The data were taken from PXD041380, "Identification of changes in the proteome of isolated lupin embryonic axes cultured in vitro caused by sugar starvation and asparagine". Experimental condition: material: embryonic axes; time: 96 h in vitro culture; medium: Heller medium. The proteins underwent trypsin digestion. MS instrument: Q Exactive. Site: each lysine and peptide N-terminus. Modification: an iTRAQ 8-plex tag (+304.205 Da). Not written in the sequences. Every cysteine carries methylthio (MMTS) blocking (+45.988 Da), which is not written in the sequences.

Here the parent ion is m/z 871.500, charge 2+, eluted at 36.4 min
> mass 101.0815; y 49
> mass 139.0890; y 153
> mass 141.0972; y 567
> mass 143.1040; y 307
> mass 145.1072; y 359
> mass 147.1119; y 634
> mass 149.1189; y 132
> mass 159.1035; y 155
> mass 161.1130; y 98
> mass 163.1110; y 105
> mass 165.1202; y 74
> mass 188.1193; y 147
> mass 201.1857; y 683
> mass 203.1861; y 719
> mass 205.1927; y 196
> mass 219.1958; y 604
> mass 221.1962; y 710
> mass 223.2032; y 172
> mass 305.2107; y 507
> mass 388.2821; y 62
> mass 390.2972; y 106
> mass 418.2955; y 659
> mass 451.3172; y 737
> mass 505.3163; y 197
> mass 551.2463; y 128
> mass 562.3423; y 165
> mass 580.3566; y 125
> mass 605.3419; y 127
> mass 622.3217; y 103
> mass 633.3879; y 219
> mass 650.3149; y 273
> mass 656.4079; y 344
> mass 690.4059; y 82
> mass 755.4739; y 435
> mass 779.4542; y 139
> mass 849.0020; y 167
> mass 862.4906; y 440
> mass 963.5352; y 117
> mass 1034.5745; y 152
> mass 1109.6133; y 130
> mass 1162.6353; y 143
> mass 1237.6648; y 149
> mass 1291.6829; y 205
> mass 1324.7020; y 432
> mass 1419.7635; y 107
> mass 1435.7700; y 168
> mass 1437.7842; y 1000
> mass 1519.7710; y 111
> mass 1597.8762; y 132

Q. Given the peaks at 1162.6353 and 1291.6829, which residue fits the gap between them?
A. Taking the difference yields 129.0476, in agreement with glutamate (E), residue mass 129.0426.

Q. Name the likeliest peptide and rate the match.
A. LSGATQTAQEK
Conf.: 99%
Other contenders: -

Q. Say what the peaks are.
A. 451.3172 y1; 418.2955 b1; 305.2107 intact tag; 862.4906 b6; 1324.7020 y10; 633.3879 b4; 1291.6829 b10; 562.3423 b3; 1034.5745 b8; 1237.6648 y9; 1162.6353 b9; 779.4542 y4; 1109.6133 y7; 580.3566 y2; 963.5352 b7; 390.2972 a1; 690.4059 y3-H2O